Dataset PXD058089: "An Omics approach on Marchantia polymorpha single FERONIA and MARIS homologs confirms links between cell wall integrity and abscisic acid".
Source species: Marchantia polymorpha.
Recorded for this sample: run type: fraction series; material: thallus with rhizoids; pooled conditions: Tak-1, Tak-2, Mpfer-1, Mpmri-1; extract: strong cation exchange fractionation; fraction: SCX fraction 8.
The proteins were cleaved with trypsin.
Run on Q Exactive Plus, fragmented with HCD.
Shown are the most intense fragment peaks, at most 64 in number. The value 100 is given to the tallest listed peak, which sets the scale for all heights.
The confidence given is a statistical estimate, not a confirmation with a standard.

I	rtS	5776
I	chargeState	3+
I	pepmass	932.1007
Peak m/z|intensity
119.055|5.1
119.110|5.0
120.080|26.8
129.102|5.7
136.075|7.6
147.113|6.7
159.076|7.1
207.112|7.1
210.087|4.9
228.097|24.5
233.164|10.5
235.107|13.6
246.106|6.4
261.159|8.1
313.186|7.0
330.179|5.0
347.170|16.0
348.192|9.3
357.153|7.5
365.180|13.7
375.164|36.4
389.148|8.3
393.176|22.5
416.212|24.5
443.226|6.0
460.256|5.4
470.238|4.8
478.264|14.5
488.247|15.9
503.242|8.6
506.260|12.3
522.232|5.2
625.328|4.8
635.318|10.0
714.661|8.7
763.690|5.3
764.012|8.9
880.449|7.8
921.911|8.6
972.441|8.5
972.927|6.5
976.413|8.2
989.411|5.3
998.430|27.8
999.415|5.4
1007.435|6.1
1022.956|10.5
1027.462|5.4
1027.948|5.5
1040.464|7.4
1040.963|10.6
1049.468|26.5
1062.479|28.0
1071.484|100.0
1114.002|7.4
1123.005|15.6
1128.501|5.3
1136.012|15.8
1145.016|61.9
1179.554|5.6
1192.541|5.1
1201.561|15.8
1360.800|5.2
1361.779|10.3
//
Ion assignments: y_1 +K (147.113); y_4 +PGD (416.212); y_5 +S (503.242); y_18^2 (921.911); y_19^2 +T (972.441); y_20^2 +T (1022.956); y_21^2 +P (1071.484); y_22^2 +F (1145.016); y_23^2 +I (1201.561); b_2 +GT (159.076); b_3 +S (246.106); b_4 +F (393.176); b_5 +I (506.260); y_1-H2O (129.102); y_21-H2O^2 (1062.479); y_22-H2O^2 (1136.012); b_3-H2O (228.097); b_4-H2O (375.164); b_5-H2O (488.247); b_6-H2O (635.318); a_4 (365.180); a_5 (478.264); internal-SF-CO (207.112); internal-FI-CO (233.164); internal-SF (235.107); internal-FI (261.159); internal-SFI-H2O (330.179); internal-SFI (348.192); imm F (120.080)
Matches: {"GTSFIFPTTGTGAWESALTNTLSPGDK + a calcium ion in place of two protons (+37.947 Da) (site open)": "40%", "something else": "60%"}